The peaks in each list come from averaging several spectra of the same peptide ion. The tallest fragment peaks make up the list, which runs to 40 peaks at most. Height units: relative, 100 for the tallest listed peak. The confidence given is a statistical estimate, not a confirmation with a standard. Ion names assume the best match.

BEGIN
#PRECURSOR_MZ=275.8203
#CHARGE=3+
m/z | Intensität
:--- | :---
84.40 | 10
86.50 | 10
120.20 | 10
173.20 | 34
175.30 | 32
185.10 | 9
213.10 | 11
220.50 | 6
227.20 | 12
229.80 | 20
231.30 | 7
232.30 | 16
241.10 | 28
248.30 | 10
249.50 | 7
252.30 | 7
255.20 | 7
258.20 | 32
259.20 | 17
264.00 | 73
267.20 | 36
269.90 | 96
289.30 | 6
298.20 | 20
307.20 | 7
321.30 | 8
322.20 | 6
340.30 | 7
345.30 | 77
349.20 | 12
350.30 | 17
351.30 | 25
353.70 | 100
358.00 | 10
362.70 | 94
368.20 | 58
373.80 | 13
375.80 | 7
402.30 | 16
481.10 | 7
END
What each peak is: y2 = 248.30, y3 = 345.30, y3^2 = 173.20, y4^2 = 229.80, y5^2 = 298.20, y6^2 = 362.70, b3 = 368.20, b4^2 = 241.10, b2-H2O = 213.10, b3-H2O = 350.30, b4-H2O^2 = 232.30, prec-H2O^3 = 269.90
Match: TEHLPTK, 0.99
Elemental formula: C36H60N10O12 | Monoisotopic mass: 824.4392 Da | Share of listed intensity explained: 49% | Cleavages seen: 5 of 6 | Source protein: Transcription-repair-coupling factor (mfd, P30958) | Organism: Escherichia coli | Order taken from the database: T6-K7

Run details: In terms of species, the sample is from Escherichia coli. The spectra were recorded with CID fragmentation. Fragments were measured at unit resolution, so match them within 0.5 m/z.